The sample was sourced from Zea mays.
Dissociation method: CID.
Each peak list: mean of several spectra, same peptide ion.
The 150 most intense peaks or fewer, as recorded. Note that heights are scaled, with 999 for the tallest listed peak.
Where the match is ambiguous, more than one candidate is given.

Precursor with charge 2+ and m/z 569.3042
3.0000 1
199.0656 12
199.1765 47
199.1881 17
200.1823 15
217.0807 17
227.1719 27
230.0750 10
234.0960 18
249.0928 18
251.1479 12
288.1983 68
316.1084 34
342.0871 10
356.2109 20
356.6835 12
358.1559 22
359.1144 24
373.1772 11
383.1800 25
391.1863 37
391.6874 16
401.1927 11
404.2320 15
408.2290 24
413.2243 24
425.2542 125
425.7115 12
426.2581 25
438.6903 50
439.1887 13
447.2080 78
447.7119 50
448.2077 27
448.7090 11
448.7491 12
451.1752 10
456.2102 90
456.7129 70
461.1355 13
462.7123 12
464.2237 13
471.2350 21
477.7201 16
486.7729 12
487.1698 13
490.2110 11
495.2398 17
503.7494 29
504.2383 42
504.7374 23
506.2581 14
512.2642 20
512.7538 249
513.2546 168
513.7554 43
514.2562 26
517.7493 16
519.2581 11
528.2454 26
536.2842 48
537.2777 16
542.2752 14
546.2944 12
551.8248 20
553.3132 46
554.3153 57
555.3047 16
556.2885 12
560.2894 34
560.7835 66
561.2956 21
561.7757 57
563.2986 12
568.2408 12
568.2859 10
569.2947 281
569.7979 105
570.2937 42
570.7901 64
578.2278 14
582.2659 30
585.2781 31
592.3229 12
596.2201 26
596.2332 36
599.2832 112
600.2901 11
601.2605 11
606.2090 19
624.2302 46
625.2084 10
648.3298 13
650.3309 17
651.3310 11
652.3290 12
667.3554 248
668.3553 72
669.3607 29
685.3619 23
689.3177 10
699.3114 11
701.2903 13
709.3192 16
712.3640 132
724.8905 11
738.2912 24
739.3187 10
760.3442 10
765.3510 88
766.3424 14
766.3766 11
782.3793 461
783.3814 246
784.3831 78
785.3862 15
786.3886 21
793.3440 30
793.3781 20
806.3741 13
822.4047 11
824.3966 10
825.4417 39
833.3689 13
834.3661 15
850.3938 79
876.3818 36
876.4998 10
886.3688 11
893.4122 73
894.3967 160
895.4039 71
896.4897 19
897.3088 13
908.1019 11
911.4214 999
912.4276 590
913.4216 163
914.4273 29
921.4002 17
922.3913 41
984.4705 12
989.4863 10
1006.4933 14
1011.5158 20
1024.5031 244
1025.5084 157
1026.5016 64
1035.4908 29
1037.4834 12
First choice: LLEDNQHLR
Confidence: very high
PTMs: none
Formula: C48H80N16O16
Calculated mass: 1136.5938 Da
Identified fragments: 288.1983 is y2, 425.2542 is y3, 553.3132 is y4, 667.3554 is y5, 782.3793 is y6, 911.4214 is y7, 456.2102 is y7^2+, 1024.5031 is y8, 512.7538 is y8^2+, 227.1719 is b2, 356.2109 is b3, 471.2350 is b4, 585.2781 is b5, 850.3938 is b7, 408.2290 is y3-17, 536.2842 is y4-17, 650.3309 is y5-17, 765.3510 is y6-17, 383.1800 is y6-17^2+, 893.4122 is y7-18, 894.3967 is y7-17, 447.2080 is y7-18^2+, 1006.4933 is y8-18, 503.7494 is y8-18^2+, 504.2383 is y8-17^2+, 833.3689 is b7-17, 199.1765 is a2, 822.4047 is a7, 560.2894 is precursor-18^2+, 560.7835 is precursor-17^2+, 569.2947 is precursor^2+, 230.0750 is int. DN, 251.1479 is int. HL, 358.1559 is int. LED, 359.1144 is int. EDN, 487.1698 is int. EDNQ, 200.1823 is a2 isotope, 426.2581 is y3 isotope, 447.7119 is y7-18^2+ isotope, 448.2077 is y7-18^2+ 2nd isotope, 448.7090 is y7-18^2+ 3rd isotope, 456.7129 is y7^2+ isotope, 504.7374 is y8-17^2+ isotope, 513.2546 is y8^2+ isotope, 513.7554 is y8^2+ 2nd isotope, 514.2562 is y8^2+ 3rd isotope, 569.7979 is precursor^2+ isotope, 570.2937 is precursor^2+ 2nd isotope, 651.3310 is y5-17 isotope, 668.3553 is y5 isotope, 669.3607 is y5 2nd isotope, 766.3424 is y6-17 isotope, 783.3814 is y6 isotope, 784.3831 is y6 2nd isotope, 785.3862 is y6 3rd isotope, 895.4039 is y7-17 isotope, 912.4276 is y7 isotope, 913.4216 is y7 2nd isotope, 914.4273 is y7 3rd isotope, 1025.5084 is y8 isotope, 1026.5016 is y8 2nd isotope